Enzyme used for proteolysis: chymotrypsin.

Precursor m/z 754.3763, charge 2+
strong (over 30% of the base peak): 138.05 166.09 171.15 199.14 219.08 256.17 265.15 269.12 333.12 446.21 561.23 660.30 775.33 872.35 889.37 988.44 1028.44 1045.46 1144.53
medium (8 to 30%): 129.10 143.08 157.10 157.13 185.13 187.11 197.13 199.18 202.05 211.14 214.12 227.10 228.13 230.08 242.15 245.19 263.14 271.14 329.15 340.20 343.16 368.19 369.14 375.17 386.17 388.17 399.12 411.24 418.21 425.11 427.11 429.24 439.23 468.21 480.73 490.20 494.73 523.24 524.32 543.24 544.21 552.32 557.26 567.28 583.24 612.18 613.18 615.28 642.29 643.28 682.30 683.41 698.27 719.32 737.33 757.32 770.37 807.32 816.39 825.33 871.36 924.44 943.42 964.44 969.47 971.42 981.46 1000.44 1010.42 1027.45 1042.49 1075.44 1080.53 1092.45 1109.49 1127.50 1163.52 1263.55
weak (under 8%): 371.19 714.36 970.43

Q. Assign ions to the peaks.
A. int. VG-CO (129.10), int. VG (157.10), y1 (166.09), int. VV-CO (171.15), int. VV (199.14), int. NV (214.12), b2 (219.08), int. NL (228.13), int. DN (230.08), int. VGV (256.17), y2 (265.15), b3-CH4SO (269.12), int. NVG (271.14), int. VDN (329.15), b3 (333.12), int. NLD (343.16), int. M(ox)NL (375.17), int. DNVG (386.17), a4 (418.21), b4 (446.21), int. M(ox)NLD (490.20), b5-NH3 (544.21), b5 (561.23), b6-H2O (642.29), b6-NH3 (643.28), b6 (660.30), b7-H2O (757.32), b7 (775.33), b8-H2O (871.36), b8-NH3 (872.35), b8 (889.37), b9-CH4SO (924.44), b9-H2O (970.43), b9-NH3 (971.42), b10-CH4SO (981.46), b9 (988.44), b10-H2O (1027.45), b10-NH3 (1028.44), b10 (1045.46), b11-CH4SO (1080.53), b11-NH3 (1127.50), b11 (1144.53)

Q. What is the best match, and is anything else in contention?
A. AM(ox)NLDVDNVGVVVF, very high, 99%

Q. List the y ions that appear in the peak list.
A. y1 and y2.